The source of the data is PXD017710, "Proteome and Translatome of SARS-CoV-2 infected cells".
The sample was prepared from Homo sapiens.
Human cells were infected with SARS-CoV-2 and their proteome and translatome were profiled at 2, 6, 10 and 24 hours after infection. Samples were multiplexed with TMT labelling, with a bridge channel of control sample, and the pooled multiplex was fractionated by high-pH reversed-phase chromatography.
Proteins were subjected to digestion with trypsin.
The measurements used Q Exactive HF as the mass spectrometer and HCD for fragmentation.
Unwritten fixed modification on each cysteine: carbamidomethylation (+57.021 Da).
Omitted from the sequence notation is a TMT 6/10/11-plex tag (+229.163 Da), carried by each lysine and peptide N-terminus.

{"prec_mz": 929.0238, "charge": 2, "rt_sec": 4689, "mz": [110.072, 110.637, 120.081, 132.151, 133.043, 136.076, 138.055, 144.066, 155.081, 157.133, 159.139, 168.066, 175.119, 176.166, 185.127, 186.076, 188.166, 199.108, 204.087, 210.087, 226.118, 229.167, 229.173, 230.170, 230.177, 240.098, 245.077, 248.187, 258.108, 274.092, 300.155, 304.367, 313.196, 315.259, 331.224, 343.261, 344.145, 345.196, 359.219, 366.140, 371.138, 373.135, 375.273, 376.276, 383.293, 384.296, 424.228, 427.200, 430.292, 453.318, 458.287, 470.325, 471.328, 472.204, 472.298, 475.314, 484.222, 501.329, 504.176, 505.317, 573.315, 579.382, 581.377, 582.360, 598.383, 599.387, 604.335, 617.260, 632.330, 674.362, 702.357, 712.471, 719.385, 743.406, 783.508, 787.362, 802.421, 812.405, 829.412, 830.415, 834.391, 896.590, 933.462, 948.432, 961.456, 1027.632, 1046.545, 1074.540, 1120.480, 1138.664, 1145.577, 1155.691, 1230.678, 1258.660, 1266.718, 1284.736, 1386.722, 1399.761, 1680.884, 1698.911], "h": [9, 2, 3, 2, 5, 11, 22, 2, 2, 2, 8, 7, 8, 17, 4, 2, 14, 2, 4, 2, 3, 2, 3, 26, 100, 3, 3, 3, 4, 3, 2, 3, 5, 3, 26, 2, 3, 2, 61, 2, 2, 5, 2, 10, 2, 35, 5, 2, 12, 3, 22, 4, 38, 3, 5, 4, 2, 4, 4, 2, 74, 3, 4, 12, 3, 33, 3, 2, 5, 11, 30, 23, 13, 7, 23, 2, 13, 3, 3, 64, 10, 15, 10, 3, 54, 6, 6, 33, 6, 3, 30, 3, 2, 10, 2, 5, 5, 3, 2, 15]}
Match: VDEEQMKYK (confidence 70%); VEDEQMKYK (confidence 25%)
These differ by one swap of neighbours.
Neutral mass: 1856.033 Da
Interpreted peaks, taking the likeliest candidate: 136.08 (imm Y), 230.17 (tag ion), 376.28 (y1), 573.32 (b3), 702.36 (b4), 812.41 (b5-H2O), 830.42 (b5), 896.59 (y3), 961.46 (b6), 1027.63 (y4), 1138.66 (y5-NH3), 1155.69 (y5), 1266.72 (y6-H2O), 1284.74 (y6)